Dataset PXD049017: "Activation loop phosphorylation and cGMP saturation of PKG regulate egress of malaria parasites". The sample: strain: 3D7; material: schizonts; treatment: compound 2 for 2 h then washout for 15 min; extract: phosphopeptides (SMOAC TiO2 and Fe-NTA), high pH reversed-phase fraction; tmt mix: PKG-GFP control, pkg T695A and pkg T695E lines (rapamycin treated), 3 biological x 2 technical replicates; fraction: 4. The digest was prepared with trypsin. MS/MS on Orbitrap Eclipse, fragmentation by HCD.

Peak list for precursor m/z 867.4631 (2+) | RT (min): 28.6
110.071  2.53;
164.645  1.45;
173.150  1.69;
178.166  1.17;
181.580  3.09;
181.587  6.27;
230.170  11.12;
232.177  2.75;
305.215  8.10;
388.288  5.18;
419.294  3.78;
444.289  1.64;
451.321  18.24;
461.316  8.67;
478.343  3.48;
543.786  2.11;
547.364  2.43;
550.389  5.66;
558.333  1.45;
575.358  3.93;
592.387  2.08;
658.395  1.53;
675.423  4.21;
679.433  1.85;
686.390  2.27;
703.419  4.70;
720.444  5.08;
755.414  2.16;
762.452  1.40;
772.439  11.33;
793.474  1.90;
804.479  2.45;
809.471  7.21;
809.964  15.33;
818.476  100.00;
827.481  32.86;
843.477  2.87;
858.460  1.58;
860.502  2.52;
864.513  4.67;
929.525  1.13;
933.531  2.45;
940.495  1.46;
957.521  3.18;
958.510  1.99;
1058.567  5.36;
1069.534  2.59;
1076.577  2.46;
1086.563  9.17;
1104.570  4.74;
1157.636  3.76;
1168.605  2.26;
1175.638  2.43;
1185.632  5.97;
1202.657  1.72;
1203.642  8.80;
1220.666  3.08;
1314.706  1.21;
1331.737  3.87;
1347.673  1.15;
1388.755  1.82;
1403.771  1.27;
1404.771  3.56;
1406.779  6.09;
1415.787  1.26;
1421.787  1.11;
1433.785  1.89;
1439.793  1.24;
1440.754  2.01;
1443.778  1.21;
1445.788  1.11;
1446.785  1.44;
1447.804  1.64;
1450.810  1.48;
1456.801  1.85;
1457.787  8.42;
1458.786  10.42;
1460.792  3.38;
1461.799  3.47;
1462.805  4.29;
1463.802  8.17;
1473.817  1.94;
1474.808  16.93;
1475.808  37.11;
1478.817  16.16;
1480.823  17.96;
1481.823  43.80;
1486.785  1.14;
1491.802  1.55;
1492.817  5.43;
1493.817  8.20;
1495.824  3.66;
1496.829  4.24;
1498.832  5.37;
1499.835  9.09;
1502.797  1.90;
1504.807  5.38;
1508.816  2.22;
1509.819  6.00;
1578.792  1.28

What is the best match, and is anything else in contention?
#1 [TMTpro]-RNQS[Phospho]ANEVK[TMTpro] (0.99)

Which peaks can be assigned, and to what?
ion	m/z
y1	451.321
y2	550.389
y3	679.433
y4	793.474
y5	864.513
b1	461.316
b2	575.358
b3	703.419
y6-H3PO4	933.531
y8-H3PO4	1175.638
b2-NH3	558.333
b3-NH3	686.390
b4-H3PO4	772.439
b5-H3PO4	843.477
b6-H3PO4	957.521
b7-H3PO4	1086.563
b7-H3PO4^2	543.786
b8-H3PO4	1185.632
a2	547.364
a3	675.423
parent-H3PO4^2	818.476
parent-H2O^2	858.460
whole tag	305.215

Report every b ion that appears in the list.
b1, b2 and b3.

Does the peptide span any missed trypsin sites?
Missed sites: 1, after R1.